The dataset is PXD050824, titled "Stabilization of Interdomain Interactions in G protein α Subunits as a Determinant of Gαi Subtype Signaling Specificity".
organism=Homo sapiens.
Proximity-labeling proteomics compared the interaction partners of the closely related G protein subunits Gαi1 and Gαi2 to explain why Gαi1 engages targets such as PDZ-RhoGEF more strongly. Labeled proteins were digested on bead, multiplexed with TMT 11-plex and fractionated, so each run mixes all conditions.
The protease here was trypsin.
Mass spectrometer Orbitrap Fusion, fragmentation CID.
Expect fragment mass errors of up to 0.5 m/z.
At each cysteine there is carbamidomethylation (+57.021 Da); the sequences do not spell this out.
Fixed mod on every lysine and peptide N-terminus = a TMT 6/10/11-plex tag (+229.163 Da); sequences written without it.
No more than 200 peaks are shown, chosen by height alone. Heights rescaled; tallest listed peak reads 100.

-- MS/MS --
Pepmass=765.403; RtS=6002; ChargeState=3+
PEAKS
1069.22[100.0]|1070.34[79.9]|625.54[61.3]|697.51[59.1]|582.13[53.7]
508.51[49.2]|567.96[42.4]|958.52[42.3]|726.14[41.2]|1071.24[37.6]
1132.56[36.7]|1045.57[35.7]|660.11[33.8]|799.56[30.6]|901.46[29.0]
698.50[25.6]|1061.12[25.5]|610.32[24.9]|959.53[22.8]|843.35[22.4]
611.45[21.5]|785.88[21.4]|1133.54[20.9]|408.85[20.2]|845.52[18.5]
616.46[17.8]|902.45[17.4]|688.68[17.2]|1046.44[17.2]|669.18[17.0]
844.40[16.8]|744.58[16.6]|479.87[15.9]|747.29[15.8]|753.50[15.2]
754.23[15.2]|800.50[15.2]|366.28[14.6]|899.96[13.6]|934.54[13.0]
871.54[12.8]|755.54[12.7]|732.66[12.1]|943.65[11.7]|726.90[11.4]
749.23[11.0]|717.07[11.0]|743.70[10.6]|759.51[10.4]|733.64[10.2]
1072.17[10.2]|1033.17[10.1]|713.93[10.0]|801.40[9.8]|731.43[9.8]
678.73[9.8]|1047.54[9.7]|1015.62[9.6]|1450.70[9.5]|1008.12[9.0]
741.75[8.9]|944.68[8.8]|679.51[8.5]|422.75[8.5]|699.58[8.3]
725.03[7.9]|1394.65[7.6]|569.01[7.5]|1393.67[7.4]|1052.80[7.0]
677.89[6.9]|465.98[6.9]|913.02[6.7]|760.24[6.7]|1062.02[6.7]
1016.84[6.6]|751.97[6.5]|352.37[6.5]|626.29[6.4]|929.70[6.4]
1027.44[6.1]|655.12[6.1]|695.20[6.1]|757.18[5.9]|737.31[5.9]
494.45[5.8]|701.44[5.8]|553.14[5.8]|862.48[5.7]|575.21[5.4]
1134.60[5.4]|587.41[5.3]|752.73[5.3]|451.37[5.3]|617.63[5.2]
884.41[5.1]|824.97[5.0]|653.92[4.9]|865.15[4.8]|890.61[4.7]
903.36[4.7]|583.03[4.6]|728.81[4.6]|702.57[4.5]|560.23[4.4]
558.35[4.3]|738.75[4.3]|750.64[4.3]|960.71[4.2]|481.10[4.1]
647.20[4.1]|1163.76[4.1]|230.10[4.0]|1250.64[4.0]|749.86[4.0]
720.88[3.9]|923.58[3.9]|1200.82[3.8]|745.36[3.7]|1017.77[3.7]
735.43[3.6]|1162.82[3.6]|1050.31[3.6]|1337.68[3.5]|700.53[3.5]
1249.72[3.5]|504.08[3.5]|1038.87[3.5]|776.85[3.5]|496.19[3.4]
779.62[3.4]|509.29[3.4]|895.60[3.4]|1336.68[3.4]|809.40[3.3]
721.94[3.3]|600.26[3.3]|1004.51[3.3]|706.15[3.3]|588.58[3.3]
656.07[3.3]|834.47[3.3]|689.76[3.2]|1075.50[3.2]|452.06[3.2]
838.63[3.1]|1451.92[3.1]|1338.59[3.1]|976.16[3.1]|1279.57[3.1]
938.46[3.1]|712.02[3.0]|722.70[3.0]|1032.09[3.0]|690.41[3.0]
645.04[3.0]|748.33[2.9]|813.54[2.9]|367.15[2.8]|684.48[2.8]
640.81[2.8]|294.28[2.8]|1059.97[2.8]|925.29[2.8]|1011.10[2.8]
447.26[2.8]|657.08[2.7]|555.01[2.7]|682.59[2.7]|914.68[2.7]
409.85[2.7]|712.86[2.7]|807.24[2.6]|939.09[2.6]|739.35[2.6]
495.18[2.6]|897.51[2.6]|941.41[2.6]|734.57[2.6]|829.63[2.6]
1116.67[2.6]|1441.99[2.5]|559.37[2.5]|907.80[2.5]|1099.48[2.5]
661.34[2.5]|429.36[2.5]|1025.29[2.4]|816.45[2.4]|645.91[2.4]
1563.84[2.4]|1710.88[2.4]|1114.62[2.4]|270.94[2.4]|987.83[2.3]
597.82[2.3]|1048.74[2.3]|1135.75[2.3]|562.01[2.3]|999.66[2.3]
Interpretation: KGSLGGGFSSGGFSGGSFSR (0.99)
PTMs: only the fixed ones; Molecular formula: C95[13C]8H158N26[15N]2O31; Theoretical neutral mass: 2293.1857 Da; Intensity explained: 38%; Cleavages seen: 12 of 19; Protein: Keratin, type I cytoskeletal 10 (KRT10, P13645); Location: 40-59; Cleavage: one end was not made by the enzyme
Matched peaks: 366.28 -> b(3)^2 | 422.75 -> y(8)^2 or b(4)^2 | 479.87 -> y(10)^2 or b(6)^2 | 508.51 -> b(7)^2 | 582.13 -> b(8)^2 | 587.41 -> b(1) | 610.32 -> y(6) | 616.46 -> a(2) | 625.54 -> b(9)^2 | 660.11 -> b(10)-H2O^2 or y(14)-H2O^2 | 669.18 -> b(10)^2 or y(14)^2 | 717.07 -> b(12)-H2O^2 or y(16)-H2O^2 | 726.14 -> b(12)^2 or y(16)^2 | 731.43 -> b(3) | 759.51 -> prec-H2O^3 | 799.56 -> b(13)^2 | 843.35 -> b(14)^2 | 845.52 -> y(19)-H2O^2 | 871.54 -> b(15)^2 | 899.96 -> b(16)^2 | 901.46 -> y(9) | 902.45 -> y(9) 13C | 934.54 -> b(17)-H2O^2 | 943.65 -> b(17)^2 | 958.52 -> y(10) | 959.53 -> y(10) 13C | 1008.12 -> b(18)-H2O^2 | 1015.62 -> b(7) | 1045.57 -> y(11) | 1046.44 -> y(11) 13C | 1132.56 -> y(12) | 1133.54 -> y(12) 13C | 1162.82 -> b(8) | 1249.72 -> b(9) | 1279.57 -> y(13) | 1450.70 -> y(16) or b(12) | 1563.84 -> y(17)